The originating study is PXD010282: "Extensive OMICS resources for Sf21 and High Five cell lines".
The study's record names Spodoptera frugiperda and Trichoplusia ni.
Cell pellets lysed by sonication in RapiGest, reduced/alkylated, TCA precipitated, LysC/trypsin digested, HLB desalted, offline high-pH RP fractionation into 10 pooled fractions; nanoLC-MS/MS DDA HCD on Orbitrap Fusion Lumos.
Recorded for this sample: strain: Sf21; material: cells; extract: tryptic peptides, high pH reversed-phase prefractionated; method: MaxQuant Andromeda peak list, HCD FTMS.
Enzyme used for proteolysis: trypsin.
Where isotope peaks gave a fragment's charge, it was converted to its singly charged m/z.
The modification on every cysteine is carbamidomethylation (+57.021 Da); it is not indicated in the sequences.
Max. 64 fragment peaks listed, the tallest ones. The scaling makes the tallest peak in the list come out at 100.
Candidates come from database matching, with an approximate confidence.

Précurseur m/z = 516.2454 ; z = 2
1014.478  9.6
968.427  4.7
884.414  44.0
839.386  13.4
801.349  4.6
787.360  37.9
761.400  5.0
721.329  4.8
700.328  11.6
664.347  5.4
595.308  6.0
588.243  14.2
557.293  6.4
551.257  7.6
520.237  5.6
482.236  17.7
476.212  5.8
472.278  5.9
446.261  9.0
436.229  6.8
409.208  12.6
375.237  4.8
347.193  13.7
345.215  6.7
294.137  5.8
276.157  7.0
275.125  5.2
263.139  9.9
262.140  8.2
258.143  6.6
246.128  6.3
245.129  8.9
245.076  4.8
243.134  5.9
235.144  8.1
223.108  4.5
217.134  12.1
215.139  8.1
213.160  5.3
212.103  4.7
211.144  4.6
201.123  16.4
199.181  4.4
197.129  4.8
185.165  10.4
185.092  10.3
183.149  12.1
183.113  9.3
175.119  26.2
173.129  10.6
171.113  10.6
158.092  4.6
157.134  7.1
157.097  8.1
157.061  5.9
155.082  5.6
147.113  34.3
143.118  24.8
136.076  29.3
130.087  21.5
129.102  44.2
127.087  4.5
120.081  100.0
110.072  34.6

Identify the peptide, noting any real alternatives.
FPSYQFDK
Assignment confidence: secure

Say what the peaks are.
imm F = 120.081; y1-H2O = 129.102; y1-NH3 = 130.087; imm Y = 136.076; y1 = 147.113; a2 = 217.134; b2 = 245.129; y2 = 262.140; y3 = 409.208; int(PSYQ) = 476.212; y4-NH3 = 520.237; y5 = 700.328; y6 = 787.360; y7 = 884.414

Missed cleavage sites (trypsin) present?
None present.

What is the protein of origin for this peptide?
SFRICE_002787 (LOC118262360, A0A2H1WGF1, Spodoptera frugiperda), residues 64 to 71; it is shared, with other genes numbering 2.

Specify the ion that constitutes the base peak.
Peak at m/z 120.081, assigned imm F: the immonium ion of phenylalanine.

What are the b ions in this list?
b2.